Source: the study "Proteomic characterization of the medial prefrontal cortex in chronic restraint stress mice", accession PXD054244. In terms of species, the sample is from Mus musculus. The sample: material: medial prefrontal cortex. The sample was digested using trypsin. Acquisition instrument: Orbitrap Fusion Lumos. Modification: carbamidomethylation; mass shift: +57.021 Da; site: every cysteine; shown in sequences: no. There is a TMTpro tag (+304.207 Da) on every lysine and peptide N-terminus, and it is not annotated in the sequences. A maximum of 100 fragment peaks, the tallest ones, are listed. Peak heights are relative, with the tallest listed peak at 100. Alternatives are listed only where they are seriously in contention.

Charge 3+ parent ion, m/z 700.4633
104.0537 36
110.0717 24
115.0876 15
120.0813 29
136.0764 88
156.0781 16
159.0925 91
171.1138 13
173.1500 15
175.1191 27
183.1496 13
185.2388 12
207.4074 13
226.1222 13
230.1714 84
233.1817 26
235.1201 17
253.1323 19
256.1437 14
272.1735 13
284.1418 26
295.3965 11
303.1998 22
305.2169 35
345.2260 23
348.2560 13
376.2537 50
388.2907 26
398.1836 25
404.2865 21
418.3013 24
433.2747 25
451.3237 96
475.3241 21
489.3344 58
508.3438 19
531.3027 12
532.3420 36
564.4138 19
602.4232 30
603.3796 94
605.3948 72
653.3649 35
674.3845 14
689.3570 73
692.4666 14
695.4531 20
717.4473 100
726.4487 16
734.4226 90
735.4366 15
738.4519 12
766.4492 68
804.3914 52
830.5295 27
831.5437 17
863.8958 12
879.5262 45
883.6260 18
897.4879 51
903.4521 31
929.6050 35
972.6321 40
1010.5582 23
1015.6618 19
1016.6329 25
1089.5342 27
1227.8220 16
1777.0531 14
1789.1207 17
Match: ALIDIVSSLKK
ID confidence: 0.99
Formula: C78[13C]21H174N16[15N]6O25; Mass error: +6.4 ppm; Intensity explained: 22%; Backbone bonds with an ion: 9 of 10; Precursor neutral mass: 2098.368 Da; Residues the ladder does not order: S8-L9
Matched peaks: 717.4473 b4, 451.3237 y1, 489.3344 b2, 376.2537 b1, 305.2169 intact tag, 929.6050 b6, 602.4232 b3, 830.5295 b5, 1016.6329 b7, 883.6260 y2, 348.2560 a1
Looks chimeric with: VQAMYIWVDGTGEGLR (3+, m/z 700.37): 175.1191 y1, 345.2260 y3, 532.3420 b2, 603.3796 b3, 689.3570 y7, 734.4226 b4, 804.3914 y8, 897.4879 b5, 903.4521 y9, 1089.5342 y10